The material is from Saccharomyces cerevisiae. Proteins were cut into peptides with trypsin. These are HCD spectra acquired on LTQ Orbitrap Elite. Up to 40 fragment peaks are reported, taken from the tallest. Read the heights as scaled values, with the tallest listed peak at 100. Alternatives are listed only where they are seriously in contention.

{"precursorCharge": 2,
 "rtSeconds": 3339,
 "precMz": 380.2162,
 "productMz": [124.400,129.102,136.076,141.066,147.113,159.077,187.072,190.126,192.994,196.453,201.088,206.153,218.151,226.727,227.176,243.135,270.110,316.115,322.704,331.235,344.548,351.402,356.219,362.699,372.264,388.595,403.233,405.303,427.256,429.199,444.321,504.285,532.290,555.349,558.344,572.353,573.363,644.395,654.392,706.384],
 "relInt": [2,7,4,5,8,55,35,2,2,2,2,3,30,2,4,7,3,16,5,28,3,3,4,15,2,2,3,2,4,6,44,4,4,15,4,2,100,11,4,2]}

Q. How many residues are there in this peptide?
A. Number of residues: 7.

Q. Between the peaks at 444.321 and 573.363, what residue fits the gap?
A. The residue mass of glutamate (E) is 129.043, which matches the gap of 129.042.

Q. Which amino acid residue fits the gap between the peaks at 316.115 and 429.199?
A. Taking the difference yields 113.084, in agreement with leucine or isoleucine (L/I), residue mass 113.084.

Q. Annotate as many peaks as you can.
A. y1 at 147.113, y2 at 218.151, y3 at 331.235, y4 at 444.321, y5 at 573.363, y6 at 644.395, y6²⁺ at 322.704, b2 at 187.072, b3 at 316.115, b4 at 429.199, y1-H2O at 129.102, y5-H2O at 555.349, a2 at 159.077, internal-AE at 201.088, internal-IL at 227.176, internal-EI at 243.135, internal-EIL at 356.219, internal-AEIL at 427.256

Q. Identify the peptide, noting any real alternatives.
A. DAEILAK
Confidence in the match: firm, 99%
Other candidates: none found

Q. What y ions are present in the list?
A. y1, y2, y3, y4, y5 and y6.

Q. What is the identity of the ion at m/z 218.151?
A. That's y2 at m/z 218.151, in other words the last 2 residues (AK), charge 1+.

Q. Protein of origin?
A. 10 kDa heat shock protein, mitochondrial (HSP10, P38910), residues 96 to 102.

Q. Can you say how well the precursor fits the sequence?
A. Compared with the calculated m/z (380.2160), the error amounts to +0.6 ppm.